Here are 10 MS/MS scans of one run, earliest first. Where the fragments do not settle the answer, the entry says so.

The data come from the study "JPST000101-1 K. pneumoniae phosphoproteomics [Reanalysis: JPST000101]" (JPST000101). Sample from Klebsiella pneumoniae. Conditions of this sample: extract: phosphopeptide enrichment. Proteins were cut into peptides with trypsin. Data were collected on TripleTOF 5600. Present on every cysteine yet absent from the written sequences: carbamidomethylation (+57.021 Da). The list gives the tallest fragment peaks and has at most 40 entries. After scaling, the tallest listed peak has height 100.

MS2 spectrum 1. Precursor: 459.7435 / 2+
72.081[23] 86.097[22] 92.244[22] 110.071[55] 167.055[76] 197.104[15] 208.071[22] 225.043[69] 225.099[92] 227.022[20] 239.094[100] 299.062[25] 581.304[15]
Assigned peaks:
Imm-L/I 86.097
Imm-H 110.071
a2 197.104
b2 225.099
y5 581.304
ID: SHLFSATR, 90%

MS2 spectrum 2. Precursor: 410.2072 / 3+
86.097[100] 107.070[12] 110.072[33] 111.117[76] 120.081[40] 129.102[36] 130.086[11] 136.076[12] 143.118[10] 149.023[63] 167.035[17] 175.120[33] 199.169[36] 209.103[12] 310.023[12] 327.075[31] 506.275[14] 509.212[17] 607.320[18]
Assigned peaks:
Imm-L/I 86.097
Imm-H 110.072
Imm-F 120.081
y1 175.120
b2 209.103
y4 506.275
b5 509.212
y5 607.320
ID: HADNALTFSPR, 99%

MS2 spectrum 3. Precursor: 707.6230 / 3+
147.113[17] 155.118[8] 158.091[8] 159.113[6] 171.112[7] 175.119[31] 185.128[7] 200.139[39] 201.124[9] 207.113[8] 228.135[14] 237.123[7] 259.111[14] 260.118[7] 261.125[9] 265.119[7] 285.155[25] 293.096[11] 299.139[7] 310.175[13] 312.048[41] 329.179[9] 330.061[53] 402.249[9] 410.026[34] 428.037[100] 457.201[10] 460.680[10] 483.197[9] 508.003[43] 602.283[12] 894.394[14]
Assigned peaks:
y1 147.113
y2 310.175
y4 602.283
y6 894.394
ID: ASNKYGEY(+79.97)AYYEYEYK, 40%; alternatively ASNKYGEYAY(+79.97)YEYEYK, 30%; alternatively ASNKY(+79.97)GEYAYYEYEYK, 15%; alternatively AS(+79.97)NKYGEYAYYEYEYK, 5%
Positional isomers that this scan does not fully resolve.

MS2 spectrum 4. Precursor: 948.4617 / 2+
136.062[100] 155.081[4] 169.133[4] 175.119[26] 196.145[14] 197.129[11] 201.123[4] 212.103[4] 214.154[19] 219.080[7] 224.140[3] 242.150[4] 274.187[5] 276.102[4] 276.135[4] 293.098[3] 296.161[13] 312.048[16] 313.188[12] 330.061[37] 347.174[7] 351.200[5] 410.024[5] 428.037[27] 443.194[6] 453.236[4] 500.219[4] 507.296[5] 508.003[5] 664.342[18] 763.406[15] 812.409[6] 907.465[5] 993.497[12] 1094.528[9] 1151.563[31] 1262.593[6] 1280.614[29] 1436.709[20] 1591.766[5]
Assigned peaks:
y1 175.119
a2 214.154
int. AM(+15.99) 219.080
b2-H2O 224.140
b2 242.150
y2 274.187
int. AM(+15.99)G 276.102
b3-NH3 296.161
b3 313.188
b4-NH3 443.194
b5-NH3 500.219
y5 664.342
y6 763.406
y8 993.497
y10 1151.563
y11-H2O 1262.593
y11 1280.614
y13 1436.709
ID: QIAM(+15.99)GVEGTTEVFNEVR, 99%

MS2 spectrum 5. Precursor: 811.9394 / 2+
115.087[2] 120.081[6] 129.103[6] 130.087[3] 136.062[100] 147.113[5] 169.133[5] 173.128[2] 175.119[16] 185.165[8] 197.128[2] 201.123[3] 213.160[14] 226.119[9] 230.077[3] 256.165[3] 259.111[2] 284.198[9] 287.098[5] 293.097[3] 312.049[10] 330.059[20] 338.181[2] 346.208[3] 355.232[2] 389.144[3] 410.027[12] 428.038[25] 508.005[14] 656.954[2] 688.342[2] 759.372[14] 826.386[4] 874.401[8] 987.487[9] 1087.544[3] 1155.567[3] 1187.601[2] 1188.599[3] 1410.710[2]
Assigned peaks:
y1-H2O 129.103
y1-NH3 130.087
y1 147.113
a2 185.165
b2 213.160
b3 284.198
y3 346.208
b4 355.232
y7 826.386
y10 1155.567
y13 1410.710
ID: VLAAIDTLSYTEAQK, 99%

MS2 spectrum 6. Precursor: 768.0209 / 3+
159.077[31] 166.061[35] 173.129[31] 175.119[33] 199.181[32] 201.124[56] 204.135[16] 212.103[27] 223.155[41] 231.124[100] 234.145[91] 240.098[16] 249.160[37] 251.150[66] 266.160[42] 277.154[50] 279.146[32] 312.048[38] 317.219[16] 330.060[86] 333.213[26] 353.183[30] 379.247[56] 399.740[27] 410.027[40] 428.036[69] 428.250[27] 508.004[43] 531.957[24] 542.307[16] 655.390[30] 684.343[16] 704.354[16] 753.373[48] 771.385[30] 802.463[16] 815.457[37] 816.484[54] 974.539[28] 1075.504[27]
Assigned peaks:
y2 234.145
b2 266.160
y3 333.213
b3 379.247
b4 542.307
b5 655.390
b6 802.463
y8-H3PO4 816.484
ID: KHIYLFCS(+79.97)AGMS(+79.97)TSLLVSK, 35%; alternatively KHIYLFCS(+79.97)AGMST(+79.97)SLLVSK, 25%; alternatively KHIYLFCS(+79.97)AGMSTS(+79.97)LLVSK, 20%
Positional isomers that this scan does not fully resolve.

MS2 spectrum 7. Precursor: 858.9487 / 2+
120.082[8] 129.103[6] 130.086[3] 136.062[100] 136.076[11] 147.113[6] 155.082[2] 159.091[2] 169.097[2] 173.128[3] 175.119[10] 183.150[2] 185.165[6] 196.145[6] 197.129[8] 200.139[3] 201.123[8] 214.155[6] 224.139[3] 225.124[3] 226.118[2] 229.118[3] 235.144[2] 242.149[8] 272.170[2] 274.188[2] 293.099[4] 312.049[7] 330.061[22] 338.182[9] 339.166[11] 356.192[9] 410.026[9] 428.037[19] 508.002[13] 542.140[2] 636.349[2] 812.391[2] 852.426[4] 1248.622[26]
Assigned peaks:
Imm-Y 136.076
y1 175.119
a2 214.155
b2-H2O 224.139
b2-NH3 225.124
b2 242.149
b3-H2O 338.182
b3-NH3 339.166
b3 356.192
y5 636.349
y7 852.426
y11 1248.622
ID: QINLPAEVSEAIYNR, 90%

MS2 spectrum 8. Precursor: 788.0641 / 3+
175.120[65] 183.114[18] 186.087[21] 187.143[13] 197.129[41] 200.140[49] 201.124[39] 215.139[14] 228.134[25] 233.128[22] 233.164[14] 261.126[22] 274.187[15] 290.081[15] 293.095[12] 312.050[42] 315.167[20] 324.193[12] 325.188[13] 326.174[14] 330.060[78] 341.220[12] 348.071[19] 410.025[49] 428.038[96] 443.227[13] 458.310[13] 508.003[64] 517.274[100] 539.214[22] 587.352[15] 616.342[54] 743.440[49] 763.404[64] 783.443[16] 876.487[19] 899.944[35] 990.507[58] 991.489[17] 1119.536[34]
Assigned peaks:
a2 200.140
b2 228.134
y3-NH3 315.167
b3-NH3 324.193
b3 341.220
y4-NH3 443.227
y5 517.274
int. PYYD 539.214
y6 616.342
y7 763.404
y8 876.487
ID: QVLFSTPYYDNSALFVGQQGK, 90%

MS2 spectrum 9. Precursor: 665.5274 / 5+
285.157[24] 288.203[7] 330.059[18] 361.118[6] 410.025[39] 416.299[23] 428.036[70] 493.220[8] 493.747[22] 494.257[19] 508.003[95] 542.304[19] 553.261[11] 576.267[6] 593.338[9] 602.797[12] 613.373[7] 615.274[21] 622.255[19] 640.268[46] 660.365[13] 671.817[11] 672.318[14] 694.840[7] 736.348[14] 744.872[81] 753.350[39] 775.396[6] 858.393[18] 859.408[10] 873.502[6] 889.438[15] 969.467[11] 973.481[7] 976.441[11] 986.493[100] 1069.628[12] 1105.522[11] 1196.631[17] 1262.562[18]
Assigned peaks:
int. CEA 361.118
y3 416.299
b5-H2O 493.220
y8++ 493.747
b6-H2O 622.255
b6 640.268
y5 660.365
b7 753.350
y6 775.396
y7 889.438
y8-NH3 969.467
y8 986.493
y10 1196.631
ID: HATNSELLCEAFLHAFTGQPLPNDEDLRK, 90%

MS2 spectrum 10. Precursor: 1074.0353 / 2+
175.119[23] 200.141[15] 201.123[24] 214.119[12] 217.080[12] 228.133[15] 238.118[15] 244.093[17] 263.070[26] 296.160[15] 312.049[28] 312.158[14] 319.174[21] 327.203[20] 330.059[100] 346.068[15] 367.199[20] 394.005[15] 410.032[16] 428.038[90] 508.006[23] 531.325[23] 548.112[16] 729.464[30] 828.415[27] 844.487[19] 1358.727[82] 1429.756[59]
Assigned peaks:
y1 175.119
b2 263.070
y3 319.174
y5 531.325
y7 729.464
y8 844.487
y13 1358.727
y14 1429.756
ID: DM(+15.99)VNELASEINADVVVIGSR, 90%